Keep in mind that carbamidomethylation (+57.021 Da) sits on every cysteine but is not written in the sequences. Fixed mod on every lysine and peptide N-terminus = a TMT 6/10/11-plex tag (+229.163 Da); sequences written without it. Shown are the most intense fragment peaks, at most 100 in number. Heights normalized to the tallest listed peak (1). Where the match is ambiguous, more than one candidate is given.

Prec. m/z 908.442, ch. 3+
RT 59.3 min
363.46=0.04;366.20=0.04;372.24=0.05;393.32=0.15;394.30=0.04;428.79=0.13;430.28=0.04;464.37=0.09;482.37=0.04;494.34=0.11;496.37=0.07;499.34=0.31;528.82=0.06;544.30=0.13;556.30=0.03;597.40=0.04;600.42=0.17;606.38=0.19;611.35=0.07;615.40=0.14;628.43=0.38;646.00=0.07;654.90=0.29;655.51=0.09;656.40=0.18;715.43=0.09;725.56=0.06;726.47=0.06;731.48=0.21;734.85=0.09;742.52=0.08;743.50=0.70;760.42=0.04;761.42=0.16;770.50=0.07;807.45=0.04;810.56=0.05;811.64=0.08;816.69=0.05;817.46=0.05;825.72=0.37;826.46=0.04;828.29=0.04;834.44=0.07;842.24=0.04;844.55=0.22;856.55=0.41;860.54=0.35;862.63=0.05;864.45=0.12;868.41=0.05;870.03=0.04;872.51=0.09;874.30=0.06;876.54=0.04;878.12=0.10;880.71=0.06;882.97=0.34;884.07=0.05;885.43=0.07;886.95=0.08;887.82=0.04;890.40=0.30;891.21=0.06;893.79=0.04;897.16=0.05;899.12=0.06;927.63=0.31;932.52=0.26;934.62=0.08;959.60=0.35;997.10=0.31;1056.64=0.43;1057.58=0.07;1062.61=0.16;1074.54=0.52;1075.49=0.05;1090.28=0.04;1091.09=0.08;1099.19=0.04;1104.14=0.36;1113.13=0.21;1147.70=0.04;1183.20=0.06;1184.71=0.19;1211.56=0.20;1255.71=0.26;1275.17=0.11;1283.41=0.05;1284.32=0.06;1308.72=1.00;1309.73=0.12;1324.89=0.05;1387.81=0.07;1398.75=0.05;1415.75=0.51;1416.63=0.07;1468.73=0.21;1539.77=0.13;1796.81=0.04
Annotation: {"y4": 499.34, "y5": 600.42, "y6": 731.48, "y7": 860.54, "y8": 959.60, "y9": 1074.54, "y10": 1211.56, "y10(2+)": 606.38, "y11": 1308.72, "y11(2+)": 654.90, "y12": 1468.73, "y12(2+)": 734.85, "y13": 1539.77, "y13(2+)": 770.50, "y14(2+)": 834.44, "y15": 1796.81, "y15(2+)": 899.12, "y16(2+)": 934.62, "y20(2+)": 1147.70, "y21(2+)": 1183.20, "b2": 430.28, "b3": 544.30, "b4": 615.40, "b5": 743.50, "b6": 856.55, "b6(2+)": 428.79, "b7": 927.63, "b7(2+)": 464.37, "b8": 1056.64, "b9": 1184.71, "b10": 1255.71, "b10(2+)": 628.43, "b11": 1415.75, "b13(2+)": 825.72, "b14(2+)": 882.97, "b15(2+)": 932.52, "b16(2+)": 997.10, "b17(2+)": 1062.61, "b18(2+)": 1113.13, "b21(2+)": 1275.17, "y4-NH3": 482.37, "y13-H2O(2+)": 761.42, "b4-H2O": 597.40, "b11-NH3": 1398.75, "b18-H2O(2+)": 1104.14, "a5": 715.43, "y9 isotope": 1075.49, "y11 isotope": 1309.73, "b11 isotope": 1416.63}
Leading candidate: EANAQLAEQACPHDVEMTPVQR - very high
Modified residues: only the fixed ones; Formula: C110[13C]4H184N33[15N]O39S2; Theoretical neutral mass: 2722.3006 Da; Share of listed intensity explained: 75%; Backbone bonds with an ion: 19 of 21; Protein: Lethal(2) giant larvae protein homolog 1 (LLGL1, Q15334); Organism: Homo sapiens; Residues whose order the peaks leave open: P19-Q21

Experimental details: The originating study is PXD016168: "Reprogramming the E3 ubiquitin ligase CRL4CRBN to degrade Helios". Sample: Homo sapiens. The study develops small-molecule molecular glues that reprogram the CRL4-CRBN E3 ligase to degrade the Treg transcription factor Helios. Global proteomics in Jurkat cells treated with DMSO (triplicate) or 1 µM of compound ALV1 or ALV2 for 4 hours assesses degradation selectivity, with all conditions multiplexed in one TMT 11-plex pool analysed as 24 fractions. Proteins were cut into peptides with trypsin. Acquisition: CID on Orbitrap Fusion Lumos. Expect fragment mass errors of up to 0.5 m/z.